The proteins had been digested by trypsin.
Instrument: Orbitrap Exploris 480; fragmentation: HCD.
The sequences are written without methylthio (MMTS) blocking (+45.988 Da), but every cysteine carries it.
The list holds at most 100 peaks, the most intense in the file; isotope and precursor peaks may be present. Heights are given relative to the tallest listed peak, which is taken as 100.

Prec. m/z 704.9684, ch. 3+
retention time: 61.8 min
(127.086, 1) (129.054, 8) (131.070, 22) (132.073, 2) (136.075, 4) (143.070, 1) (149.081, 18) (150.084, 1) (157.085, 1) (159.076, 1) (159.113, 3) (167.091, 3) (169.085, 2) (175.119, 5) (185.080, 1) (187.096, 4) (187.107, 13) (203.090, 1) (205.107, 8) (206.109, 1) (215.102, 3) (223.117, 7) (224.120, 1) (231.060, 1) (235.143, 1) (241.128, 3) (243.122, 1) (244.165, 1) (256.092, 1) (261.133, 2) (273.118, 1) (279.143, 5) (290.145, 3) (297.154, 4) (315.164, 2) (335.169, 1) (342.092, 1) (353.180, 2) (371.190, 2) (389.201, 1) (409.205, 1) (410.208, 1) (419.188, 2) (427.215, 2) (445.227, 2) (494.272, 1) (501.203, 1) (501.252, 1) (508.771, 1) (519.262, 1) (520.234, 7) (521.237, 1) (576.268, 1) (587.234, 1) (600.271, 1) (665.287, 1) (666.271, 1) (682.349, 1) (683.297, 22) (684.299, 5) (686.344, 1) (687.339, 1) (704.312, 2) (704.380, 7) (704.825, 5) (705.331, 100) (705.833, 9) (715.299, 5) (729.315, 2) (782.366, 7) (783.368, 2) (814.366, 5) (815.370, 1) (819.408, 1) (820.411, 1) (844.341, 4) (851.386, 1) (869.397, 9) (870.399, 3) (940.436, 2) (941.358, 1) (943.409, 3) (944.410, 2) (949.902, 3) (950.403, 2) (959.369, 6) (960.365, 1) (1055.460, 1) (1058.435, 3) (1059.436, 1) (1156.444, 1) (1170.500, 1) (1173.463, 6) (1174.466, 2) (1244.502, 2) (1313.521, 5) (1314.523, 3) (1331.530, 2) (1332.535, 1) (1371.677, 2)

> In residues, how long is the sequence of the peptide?
19 residues in total.

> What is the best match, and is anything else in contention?
DVGDRGDVEDDASVYTEDR
Match confidence: almost certain, 99%

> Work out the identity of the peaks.
175.119	y1
290.145	y2
419.188	y3
520.234	y4
683.297	y5
782.366	y6
869.397	y7
940.436	y8
1055.460	y9
949.902	y17(2+)
215.102	b2
600.271	b6
715.299	b7
814.366	b8
943.409	b9
1058.435	b10
1173.463	b11
587.234	b11(2+)
1244.502	b12
1331.530	b13
666.271	b13(2+)
273.118	y2-NH3
665.287	y5-H2O
851.386	y7-H2O
1156.444	b11-NH3
1313.521	b13-H2O
187.107	a2
159.076	internal AS
231.060	internal DD
136.075	imm. Y
521.237	y4 iso1
684.299	y5 iso1
783.368	y6 iso1
815.370	b8 iso1
870.399	y7 iso1
944.410	b9 iso1
950.403	y17(2+) iso1
1059.436	b10 iso1
1174.466	b11 iso1
1314.523	b13-H2O iso1
1332.535	b13 iso1